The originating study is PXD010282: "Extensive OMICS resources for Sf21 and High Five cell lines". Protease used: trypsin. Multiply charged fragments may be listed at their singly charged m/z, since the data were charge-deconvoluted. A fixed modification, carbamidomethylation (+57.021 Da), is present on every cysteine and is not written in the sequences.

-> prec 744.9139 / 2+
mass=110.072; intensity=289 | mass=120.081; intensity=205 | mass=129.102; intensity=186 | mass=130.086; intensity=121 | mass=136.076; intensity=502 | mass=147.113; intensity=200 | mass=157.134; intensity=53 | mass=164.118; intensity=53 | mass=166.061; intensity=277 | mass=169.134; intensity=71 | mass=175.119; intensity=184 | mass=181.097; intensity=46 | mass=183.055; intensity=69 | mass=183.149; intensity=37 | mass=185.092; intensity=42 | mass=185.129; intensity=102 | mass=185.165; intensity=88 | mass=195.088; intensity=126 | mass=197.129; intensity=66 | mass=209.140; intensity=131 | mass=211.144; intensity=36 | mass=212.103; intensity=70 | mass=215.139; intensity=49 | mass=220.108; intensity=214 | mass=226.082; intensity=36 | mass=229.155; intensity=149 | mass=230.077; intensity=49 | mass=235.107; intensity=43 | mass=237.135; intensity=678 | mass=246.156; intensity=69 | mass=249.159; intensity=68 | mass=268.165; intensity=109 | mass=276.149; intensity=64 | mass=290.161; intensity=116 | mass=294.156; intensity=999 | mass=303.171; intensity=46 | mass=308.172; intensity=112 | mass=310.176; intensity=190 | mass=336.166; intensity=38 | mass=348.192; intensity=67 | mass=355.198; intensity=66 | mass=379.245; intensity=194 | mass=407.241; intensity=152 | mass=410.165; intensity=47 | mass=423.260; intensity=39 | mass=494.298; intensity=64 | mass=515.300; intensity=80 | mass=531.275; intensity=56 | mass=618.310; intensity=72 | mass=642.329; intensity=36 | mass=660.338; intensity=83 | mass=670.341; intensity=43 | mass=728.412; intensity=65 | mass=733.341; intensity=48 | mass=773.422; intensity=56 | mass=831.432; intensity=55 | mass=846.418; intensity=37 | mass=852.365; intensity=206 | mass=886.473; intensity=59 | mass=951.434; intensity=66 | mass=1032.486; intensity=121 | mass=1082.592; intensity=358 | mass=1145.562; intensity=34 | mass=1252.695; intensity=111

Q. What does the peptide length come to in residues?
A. Residue count: 14.

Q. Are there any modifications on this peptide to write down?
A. Modifications to report: none.

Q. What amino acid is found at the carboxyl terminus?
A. Lysine, symbol K.

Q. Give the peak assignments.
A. y1 (147.11), y2 (310.18), y3 (423.26), y4 (494.30), y8 (886.47), y10 (1082.59), y12 (1252.70), b2 (237.14), b3 (294.16), b4 (407.24), y1-H2O (129.10), y1-NH3 (130.09), b3-H2O (276.15), a2 (209.14), a4 (379.25), internal AL-CO (157.13), internal PV-CO (169.13), internal LP-CO (183.15), internal AL (185.13), internal HG (195.09), internal PV (197.13), internal LP (211.14), internal SF (235.11), internal GLP (268.17), internal HGL (308.17), internal ALY (348.19), internal PVAS (355.20), H immonium (110.07), F immonium (120.08), Y immonium (136.08)

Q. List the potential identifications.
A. VHGLPVASSFALYK (very strong)

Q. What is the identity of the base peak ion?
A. The ion b3 accounts for m/z 294.156: the first 3 residues (VHG), charge 1+.

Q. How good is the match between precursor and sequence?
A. Since the calculated m/z is 744.9141, the error works out to -0.3 ppm.